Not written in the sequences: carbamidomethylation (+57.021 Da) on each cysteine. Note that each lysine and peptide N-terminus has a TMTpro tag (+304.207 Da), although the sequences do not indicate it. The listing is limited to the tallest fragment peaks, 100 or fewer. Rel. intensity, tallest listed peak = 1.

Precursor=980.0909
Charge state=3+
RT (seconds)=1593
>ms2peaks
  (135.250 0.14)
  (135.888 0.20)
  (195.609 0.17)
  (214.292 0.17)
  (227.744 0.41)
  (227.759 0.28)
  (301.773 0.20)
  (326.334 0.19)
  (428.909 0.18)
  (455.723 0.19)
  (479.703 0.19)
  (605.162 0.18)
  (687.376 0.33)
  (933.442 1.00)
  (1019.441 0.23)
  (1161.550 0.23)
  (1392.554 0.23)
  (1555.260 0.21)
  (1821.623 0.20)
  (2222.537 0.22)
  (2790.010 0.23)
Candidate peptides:
  GGPGGGMDVEQQEEEDNDEEAAAGSR, 60%
Labelled peaks: 195.61 is y4²⁺; 1019.44 is y10; 1392.55 is y13; 687.38 is b6; 933.44 is b8; 1161.55 is b10

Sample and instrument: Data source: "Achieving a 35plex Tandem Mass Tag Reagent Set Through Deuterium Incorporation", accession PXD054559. The sample was taken from Homo sapiens. Sample details: material: cells. Proteolysis was carried out with trypsin. Fragmented using HCD.